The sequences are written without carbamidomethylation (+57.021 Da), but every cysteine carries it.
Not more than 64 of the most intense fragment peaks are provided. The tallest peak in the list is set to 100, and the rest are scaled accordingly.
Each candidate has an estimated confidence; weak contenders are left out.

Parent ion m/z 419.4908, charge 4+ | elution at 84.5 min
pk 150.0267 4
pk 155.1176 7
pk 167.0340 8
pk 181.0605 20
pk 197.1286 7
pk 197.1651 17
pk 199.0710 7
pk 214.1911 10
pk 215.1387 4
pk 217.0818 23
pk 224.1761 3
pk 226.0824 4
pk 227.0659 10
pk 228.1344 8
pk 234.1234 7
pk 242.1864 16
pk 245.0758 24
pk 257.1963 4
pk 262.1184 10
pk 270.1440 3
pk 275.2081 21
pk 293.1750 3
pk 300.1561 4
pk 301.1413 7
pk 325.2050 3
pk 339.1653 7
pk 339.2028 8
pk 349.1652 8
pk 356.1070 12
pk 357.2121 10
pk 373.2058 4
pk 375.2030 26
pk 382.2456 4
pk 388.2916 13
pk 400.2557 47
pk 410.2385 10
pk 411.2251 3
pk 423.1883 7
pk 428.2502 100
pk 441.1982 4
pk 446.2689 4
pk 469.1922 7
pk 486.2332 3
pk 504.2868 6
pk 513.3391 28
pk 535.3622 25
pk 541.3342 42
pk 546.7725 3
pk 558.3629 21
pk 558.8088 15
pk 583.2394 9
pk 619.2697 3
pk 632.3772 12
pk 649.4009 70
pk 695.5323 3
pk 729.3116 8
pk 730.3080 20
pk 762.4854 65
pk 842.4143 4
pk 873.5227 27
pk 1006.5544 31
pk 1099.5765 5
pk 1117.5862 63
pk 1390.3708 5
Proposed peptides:
1) KIDALQDEINFLKK	0.99
Modifications: none; Formula: C76H127N19O23; Calculated mass: 1673.9352 Da; Mass error: -0.7 ppm; Matched intensity: 76%; Backbone bonds with an ion: 11 of 13; From protein: Glial fibrillary acidic protein (LOC113046040, A0A6P6JTW5); Measured neutral mass: 1673.934 Da; Stretches of unproven order: K1-I2
Peak identities: y2 275.2081, y3 388.2916, y4 535.3622, y5 649.4009, y5(2+) 325.2050, y6 762.4854, y7(2+) 446.2689, y8 1006.5544, b2 242.1864, b3 357.2121, b4 428.2502, b5 541.3342, y2-18 257.1963, y5-17 632.3772, y7-18 873.5227, y9-17 1117.5862, y9-18(2+) 558.8088, b2-18 224.1761, b3-18 339.2028, b4-18 410.2385, b4-17 411.2251, a2 214.1911, a4 400.2557, a5 513.3391, int. DE-28 217.0818, int. DE-18 227.0659, int. IN 228.1344, int. NF-28 234.1234, int. DE 245.0758, int. NF 262.1184, int. IDA 300.1561, int. INF 375.2030

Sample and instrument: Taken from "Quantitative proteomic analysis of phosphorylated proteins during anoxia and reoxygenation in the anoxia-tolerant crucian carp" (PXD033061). Organism(s): Carassius carassius. Recorded for this sample: material: brain; extract: phosphopeptides (TiO2 enrichment). The proteins underwent trypsin digestion. Data acquired on Q Exactive.